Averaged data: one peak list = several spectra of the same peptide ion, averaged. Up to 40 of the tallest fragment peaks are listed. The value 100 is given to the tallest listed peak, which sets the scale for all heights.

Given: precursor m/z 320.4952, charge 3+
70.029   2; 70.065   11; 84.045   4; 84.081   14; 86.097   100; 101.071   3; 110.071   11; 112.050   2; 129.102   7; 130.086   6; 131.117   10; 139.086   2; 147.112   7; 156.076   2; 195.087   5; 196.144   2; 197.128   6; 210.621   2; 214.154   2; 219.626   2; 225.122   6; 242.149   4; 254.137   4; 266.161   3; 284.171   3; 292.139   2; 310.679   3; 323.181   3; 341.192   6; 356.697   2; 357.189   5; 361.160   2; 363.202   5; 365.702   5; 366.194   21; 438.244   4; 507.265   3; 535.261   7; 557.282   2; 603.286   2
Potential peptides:
1. LQLS[Phospho]PGHK (0.99)
Elemental formula: C39H67N12O14P
Bonds covered: 5 of 7
Protein: Neutrophil cytosol factor 2 (Ncf2, O70145)
Location: 329-336
Species: Mus musculus
Marked peaks: 86.10 -> immonium L/I | 84.08 -> immonium K-NH3 | 70.07 -> immonium P | 110.07 -> immonium H | 147.11 -> y1 | 129.10 -> y1-H2O | 225.12 -> b2-NH3 | 130.09 -> y1-NH3 | 341.19 -> y3 | 195.09 -> GH internal | 84.05 -> immonium Q-NH3 | 438.24 -> y4 | 254.14 -> y5-H3PO4^2 | 242.15 -> b2 | 284.17 -> y2 | 266.16 -> y2-H2O | 507.27 -> y5-H3PO4 | 310.68 -> y6-H3PO4^2 | 101.07 -> immonium Q | 323.18 -> y3-H2O | 214.15 -> a2 | 219.63 -> y4^2 | 292.14 -> PGH internal

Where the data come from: Material from Mus musculus was analysed. Acquired with HCD fragmentation.